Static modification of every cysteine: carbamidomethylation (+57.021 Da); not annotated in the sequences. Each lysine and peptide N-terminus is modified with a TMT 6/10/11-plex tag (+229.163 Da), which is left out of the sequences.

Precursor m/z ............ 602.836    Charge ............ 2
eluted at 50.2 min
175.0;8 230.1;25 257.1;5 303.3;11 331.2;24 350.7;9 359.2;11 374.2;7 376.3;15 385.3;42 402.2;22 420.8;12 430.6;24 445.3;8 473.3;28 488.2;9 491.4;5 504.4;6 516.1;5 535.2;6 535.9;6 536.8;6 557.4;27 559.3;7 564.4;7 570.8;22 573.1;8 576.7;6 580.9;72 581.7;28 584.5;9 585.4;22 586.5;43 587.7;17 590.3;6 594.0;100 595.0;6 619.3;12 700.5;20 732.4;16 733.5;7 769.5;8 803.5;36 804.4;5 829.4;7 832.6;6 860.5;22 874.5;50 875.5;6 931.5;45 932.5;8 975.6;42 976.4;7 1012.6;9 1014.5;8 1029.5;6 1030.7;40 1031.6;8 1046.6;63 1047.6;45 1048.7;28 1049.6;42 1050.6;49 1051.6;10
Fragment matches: 594.0 parent-H2O^2, 874.5 y8, 931.5 b7, 586.5 b4, 1030.7 b8, 803.5 y7, 473.3 b3, 331.2 b1, 402.2 b2, 860.5 b6, 700.5 b5, 587.7 b4 isotope, 732.4 y6, 619.3 y5, 303.3 a1, 1012.6 b8-H2O, 175.0 y1, 1031.6 b8 isotope, 932.5 b7 isotope, 445.3 a3, 374.2 a2, 733.5 y6 isotope, 875.5 y8 isotope, 804.4 y7 isotope, 257.1 y2-NH3
Plausible peptides:
1. TAALNCAVR (secure)
Modifications: only the fixed ones
Formula: C47[13C]4H90N15[15N]O15S
Intensity explained: 44%
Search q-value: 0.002
Protein: Myosin-binding protein C, fast-type (Mybpc2, Q5XKE0)
Taxon: Mus musculus
Cleavage: one end was not made by the enzyme
Stretches of unproven order: none

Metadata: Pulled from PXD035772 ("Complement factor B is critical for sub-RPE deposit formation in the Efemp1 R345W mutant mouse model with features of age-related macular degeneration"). The sample under study is from Mus musculus. The study tests whether alternative complement pathway factor B (Cfb) is needed for sub-RPE deposit formation in Efemp1 R345W knock-in mice, a model with features of age-related macular degeneration. Eye proteomes from aged mice of different genotypes were compared by TMT11 multiplexed quantitative proteomics. All runs are fractions of one pooled labelled sample. Digestion of the proteins employed trypsin. Mass spectrometer Orbitrap Fusion Lumos, fragmentation CID. Fragments were measured at unit resolution, so match them within 0.5 m/z.